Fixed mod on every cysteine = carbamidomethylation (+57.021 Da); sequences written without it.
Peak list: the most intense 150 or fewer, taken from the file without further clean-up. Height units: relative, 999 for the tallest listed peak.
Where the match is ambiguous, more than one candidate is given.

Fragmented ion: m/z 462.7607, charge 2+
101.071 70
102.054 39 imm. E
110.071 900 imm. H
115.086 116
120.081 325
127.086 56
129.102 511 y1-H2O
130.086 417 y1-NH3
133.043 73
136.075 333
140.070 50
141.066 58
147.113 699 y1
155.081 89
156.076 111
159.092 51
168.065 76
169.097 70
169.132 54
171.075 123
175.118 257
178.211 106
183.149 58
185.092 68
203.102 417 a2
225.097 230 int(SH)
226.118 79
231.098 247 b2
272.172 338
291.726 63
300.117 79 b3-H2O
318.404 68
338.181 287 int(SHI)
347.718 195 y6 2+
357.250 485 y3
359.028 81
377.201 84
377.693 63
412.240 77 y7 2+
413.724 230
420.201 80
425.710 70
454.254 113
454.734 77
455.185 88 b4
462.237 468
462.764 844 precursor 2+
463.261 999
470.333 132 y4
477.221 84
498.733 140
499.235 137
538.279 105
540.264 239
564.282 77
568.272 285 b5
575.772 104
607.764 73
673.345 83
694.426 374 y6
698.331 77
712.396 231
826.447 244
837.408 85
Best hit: TESHIPLK
Probability: 99%
Runners-up: none
Modified residues: none
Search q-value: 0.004

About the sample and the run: Conditions of this sample: run type: standard; material: synthetic tryptic peptide pool. How were the spectra acquired? On Orbitrap Fusion ETD, using HCD. These are synthetic peptides, not a digest.